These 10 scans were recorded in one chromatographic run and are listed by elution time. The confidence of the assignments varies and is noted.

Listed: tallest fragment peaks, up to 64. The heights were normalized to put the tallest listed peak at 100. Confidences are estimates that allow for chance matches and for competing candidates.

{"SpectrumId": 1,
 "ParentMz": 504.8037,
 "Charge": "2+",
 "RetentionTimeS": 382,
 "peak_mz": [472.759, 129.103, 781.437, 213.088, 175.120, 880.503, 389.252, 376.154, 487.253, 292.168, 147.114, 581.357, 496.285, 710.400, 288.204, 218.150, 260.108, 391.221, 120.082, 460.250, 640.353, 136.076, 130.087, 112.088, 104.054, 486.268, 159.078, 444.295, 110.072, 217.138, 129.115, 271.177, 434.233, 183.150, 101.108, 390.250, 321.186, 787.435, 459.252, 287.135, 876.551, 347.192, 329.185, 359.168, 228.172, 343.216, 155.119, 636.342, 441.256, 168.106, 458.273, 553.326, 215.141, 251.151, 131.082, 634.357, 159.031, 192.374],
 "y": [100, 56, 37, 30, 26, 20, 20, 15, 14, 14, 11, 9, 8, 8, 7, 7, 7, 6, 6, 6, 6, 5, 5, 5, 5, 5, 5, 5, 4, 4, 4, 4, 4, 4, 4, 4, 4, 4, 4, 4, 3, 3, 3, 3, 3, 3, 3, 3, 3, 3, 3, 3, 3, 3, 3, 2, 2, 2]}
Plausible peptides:
1. KVAEHLGVR, 0.99
Chemical formula: C44H77N15O12
Peak labels: a1 101.108 | immonium H 110.072 | immonium R-NH3 112.088 | immonium R 129.115 | y1 175.120 | b2 228.172 | y6-NH3^2 347.192 | y7^2 391.221 | y4 444.295 | y5 581.357 | y6 710.400 | y7 781.437 | y8 880.503

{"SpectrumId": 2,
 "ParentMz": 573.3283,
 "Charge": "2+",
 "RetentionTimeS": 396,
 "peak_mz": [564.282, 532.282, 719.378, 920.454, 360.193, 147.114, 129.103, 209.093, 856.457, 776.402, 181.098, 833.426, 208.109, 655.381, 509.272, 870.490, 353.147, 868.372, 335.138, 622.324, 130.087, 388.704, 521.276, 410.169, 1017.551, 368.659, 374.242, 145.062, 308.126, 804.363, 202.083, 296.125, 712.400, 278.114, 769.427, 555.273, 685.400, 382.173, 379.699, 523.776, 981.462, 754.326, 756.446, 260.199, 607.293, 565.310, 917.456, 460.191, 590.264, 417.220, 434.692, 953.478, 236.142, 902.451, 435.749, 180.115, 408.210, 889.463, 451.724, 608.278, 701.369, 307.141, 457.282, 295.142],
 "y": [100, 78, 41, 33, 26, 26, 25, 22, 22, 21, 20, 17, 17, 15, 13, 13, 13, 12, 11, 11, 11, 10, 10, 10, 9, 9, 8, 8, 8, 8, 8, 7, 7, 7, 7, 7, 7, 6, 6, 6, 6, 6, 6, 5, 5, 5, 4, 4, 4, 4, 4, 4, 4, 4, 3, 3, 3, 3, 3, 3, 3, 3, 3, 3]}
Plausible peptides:
1. KFNAGEKVPR, 0.90
Chemical formula: C51H84N16O14
Peak labels: b7-NH3^2 379.699 | y8^2 435.749 | y9^2 509.272 | y6 685.400 | y7 756.446 | b8-H2O 856.457 | y8 870.490 | y9 1017.551
Apparently also in the isolation window: QPSGGPTM[Oxidation]NIK/2 at m/z 573.28, with y1 147.114 | y2 260.199 | y3 374.242 | y4 521.276 | y5 622.324 | y6 719.378 | y7 776.402 | y8 833.426 | y9 920.454

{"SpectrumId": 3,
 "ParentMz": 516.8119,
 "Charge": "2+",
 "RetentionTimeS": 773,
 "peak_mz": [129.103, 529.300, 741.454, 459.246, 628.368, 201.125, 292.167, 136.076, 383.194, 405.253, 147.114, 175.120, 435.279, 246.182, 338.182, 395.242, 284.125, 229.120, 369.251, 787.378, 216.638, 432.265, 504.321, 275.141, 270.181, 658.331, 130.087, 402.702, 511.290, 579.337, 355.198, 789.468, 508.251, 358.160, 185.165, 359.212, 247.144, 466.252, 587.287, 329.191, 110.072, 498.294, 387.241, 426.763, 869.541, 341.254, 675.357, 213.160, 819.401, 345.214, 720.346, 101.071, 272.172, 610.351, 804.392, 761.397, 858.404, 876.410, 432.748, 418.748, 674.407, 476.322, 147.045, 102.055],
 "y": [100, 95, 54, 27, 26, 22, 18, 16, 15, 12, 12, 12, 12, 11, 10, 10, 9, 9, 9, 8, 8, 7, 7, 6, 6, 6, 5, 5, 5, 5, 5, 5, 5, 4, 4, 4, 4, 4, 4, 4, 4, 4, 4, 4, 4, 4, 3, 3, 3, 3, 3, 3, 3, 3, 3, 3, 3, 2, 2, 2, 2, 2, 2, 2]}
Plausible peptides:
1. YKLVPGEVK, 0.99
Chemical formula: C49H81N11O13
Peak labels: immonium E 102.055 | y1-H2O 129.103 | y1-NH3 130.087 | immonium Y 136.076 | y1 147.114 | int LV-CO 185.165 | int EV-CO 201.125 | int LV 213.160 | int EV 229.120 | y2 246.182 | b2-NH3 275.141 | int PGE 284.125 | b2 292.167 | int KLV 341.254 | int VPGE 383.194 | b3-H2O 387.241 | b3 405.253 | y8-NH3^2 426.763 | y8^2 435.279 | a4 476.322 | b4 504.321 | y5-H2O 511.290 | y5 529.300 | y6 628.368 | y7 741.454

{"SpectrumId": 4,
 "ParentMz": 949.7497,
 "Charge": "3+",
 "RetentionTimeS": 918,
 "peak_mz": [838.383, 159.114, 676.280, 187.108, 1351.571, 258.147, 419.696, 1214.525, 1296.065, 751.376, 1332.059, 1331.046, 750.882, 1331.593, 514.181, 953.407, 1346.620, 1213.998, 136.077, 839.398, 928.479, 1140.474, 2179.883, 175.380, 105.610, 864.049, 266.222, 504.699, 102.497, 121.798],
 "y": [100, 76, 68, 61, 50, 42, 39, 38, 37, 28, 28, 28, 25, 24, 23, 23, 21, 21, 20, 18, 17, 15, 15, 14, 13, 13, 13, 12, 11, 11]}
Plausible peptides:
1. SVAYDDEDTAKTSLPDGEDPENGEHR, 0.60
2. something unlisted, 0.40
Peak labels: immonium Y 136.077 | a2 159.114 | b2 187.108 | b3 258.147 | y7^2 419.696 | int PDGED 514.181 | y12^2 676.280 | y7 838.383 | y8 953.407 | y22^2 1213.998 | y24^2 1331.046 | y12 1351.571

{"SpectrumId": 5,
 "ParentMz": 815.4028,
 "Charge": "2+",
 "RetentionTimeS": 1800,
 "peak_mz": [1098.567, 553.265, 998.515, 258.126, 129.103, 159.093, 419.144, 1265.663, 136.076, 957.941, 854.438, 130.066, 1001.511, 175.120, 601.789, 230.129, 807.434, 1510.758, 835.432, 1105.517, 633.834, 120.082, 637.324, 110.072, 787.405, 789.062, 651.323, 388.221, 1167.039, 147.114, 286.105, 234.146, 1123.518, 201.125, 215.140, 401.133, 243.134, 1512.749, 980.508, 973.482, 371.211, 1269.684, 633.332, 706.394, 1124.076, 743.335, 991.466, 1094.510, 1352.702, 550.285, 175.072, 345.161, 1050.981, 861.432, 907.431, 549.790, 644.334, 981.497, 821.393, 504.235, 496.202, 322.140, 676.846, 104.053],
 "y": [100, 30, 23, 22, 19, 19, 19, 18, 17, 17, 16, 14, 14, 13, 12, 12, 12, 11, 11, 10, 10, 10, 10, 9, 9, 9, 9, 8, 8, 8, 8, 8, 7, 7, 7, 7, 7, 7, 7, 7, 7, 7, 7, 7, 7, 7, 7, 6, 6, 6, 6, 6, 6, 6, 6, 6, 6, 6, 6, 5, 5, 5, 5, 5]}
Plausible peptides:
1. SSEDLPFSTIYSQR, 0.90
Chemical formula: C71H108N18O26
Peak labels: immonium F 120.082 | immonium Y 136.076 | b2 175.072 | y1 175.120 | b3-H2O 286.105 | b4-H2O 401.133 | b4 419.144 | y9^2 549.790 | y7 854.438 | y8 1001.511 | y9 1098.567
Apparently also in the isolation window: WAIETGYIGTSPAVYETAQMKK/3 at m/z 815.42, with y1 147.114 | b2 258.126 | b3 371.211 | y6 706.394 | b7 821.393 | y11 1265.663 | y12 1352.702 | y14 1510.758

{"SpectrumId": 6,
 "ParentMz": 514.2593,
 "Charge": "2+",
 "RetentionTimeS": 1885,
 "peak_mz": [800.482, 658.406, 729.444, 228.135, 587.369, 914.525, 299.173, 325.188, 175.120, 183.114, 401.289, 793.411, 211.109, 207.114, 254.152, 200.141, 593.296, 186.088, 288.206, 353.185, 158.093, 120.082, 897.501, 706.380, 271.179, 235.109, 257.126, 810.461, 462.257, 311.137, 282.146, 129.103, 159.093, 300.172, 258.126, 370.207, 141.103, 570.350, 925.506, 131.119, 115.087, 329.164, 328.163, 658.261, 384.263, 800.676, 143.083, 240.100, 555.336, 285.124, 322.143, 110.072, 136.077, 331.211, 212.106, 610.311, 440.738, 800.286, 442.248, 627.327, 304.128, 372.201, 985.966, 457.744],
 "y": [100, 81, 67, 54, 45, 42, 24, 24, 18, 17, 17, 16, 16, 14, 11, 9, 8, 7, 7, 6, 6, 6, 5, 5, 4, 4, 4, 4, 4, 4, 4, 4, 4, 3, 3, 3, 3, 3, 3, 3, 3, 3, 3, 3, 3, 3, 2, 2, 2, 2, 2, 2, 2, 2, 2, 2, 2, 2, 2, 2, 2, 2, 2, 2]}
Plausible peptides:
1. SFSLMMGVR, 0.90
Chemical formula: C44H74N12O12S2
Peak labels: immonium F 120.082 | y1-NH3 158.093 | y1 175.120 | a2 207.114 | b2 235.109 | b3-H2O 304.128 | b3 322.143 | y3 331.211 | y4 462.257 | y5 593.296 | y6 706.380 | y7 793.411
Apparently also in the isolation window: LNAAAWLIR/2 at m/z 514.31, with b2 228.135 | y2 288.206 | b3 299.173 | y3 401.289 | y4 587.369 | b6 627.327 | y5 658.406 | y6 729.444 | y7 800.482 | y8 914.525

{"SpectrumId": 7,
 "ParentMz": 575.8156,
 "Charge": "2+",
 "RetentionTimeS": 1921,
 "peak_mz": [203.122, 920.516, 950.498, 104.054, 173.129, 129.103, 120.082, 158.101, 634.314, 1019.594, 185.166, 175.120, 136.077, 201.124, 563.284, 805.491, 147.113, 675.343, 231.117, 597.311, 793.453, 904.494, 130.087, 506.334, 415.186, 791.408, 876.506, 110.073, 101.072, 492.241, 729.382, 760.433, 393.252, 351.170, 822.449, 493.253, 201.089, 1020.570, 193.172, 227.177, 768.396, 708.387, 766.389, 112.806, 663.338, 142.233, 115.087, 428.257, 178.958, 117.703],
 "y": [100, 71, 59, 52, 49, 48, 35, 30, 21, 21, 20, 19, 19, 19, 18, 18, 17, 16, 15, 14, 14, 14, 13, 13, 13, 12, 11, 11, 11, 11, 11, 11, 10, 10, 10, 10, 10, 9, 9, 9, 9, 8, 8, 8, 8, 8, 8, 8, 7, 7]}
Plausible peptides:
1. MVDADILFVK, 0.99
Chemical formula: C53H87N11O15S
Peak labels: immonium M 104.054 | immonium F 120.082 | y1-H2O 129.103 | y1-NH3 130.087 | y1 147.113 | a2 203.122 | b2 231.117 | y3 393.252 | int DADI 415.186 | y4 506.334 | y7 805.491 | y8 920.516 | y9 1019.594

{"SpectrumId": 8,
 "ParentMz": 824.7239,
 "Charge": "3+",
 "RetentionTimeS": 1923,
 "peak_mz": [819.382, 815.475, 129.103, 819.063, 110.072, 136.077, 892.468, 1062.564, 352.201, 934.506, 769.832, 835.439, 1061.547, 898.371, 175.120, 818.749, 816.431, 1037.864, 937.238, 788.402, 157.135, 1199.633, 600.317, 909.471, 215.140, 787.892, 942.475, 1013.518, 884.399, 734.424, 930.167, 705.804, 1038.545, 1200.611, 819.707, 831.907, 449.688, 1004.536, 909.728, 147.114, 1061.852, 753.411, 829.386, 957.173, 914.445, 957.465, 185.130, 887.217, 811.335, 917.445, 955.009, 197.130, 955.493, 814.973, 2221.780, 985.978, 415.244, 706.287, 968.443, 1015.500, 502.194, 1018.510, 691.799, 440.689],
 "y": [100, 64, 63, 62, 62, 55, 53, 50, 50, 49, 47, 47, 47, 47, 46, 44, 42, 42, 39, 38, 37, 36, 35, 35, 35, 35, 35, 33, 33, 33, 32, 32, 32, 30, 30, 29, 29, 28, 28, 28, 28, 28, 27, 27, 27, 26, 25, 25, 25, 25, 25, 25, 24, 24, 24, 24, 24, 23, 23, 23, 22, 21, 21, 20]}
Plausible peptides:
1. RDDDATHSPMFHQVEGLFVDR, 0.90
Chemical formula: C106H158N32O35S
Peak labels: immonium H 110.072 | y1 175.120 | b8-H2O^2 440.689 | b8^2 449.688 | b4 502.194 | y10^2 600.317 | b12^2 705.804 | b13^2 769.832 | y13^2 787.892 | b7 811.335 | y7 835.439 | b8 898.371 | y8 934.506 | y17^2 985.978 | y9 1062.564 | y10 1199.633

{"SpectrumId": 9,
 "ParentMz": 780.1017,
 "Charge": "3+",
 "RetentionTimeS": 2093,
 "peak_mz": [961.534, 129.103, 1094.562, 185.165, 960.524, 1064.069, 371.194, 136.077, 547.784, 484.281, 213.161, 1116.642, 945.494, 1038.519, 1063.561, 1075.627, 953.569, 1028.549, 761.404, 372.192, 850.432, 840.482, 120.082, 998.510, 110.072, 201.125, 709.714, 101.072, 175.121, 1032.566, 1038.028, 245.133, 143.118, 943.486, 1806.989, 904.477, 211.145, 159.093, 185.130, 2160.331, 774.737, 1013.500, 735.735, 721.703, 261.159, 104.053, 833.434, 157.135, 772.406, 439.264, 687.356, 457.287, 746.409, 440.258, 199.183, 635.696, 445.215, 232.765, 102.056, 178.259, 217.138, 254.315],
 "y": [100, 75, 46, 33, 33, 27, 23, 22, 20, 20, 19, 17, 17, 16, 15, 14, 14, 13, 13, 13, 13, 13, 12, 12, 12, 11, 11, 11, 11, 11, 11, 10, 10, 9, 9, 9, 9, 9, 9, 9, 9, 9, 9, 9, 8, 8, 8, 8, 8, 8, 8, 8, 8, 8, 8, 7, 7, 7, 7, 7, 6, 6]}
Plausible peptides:
1. LVAGLKEEIYKPFALFEENK, 0.90
Chemical formula: C111H172N24O31
Peak labels: immonium E 102.056 | immonium F 120.082 | y1-H2O 129.103 | immonium Y 136.077 | a2 185.165 | b2 213.161 | y2 261.159 | y3-H2O 372.192 | y9^2 547.784 | b8 840.482 | y7 850.432 | b9 953.569 | y18^2 1063.561 | y18^2+i 1064.069 | y9 1094.562 | b10 1116.642

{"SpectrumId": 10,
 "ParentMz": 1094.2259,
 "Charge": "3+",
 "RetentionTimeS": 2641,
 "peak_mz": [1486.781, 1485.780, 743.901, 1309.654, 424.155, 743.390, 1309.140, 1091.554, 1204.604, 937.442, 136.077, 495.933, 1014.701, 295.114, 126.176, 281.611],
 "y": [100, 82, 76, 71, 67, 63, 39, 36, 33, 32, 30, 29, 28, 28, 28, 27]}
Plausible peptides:
1. YMELKPDLTIMDITMPEMDGLQAVKEIR, 0.60
2. something unlisted, 0.40
Peak labels: immonium Y 136.077 | b2 295.114 | b3 424.155 | y13^2 743.390 | b9 1091.554 | b10 1204.604 | y13 1485.780 | y13+i 1486.781

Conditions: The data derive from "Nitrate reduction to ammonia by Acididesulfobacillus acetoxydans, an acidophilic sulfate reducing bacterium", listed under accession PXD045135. Taxonomy: Acididesulfobacillus acetoxydans. The sample: strain: DSM 29876; material: cells; medium: anoxic basal medium with glycerol and yeast extract; time: mid-exponential phase; treatment: nitrate as electron acceptor (20 mM nitrate). Protein cleavage by trypsin. Mass spectrometer: Orbitrap Exploris 480. Fragmentation method: HCD.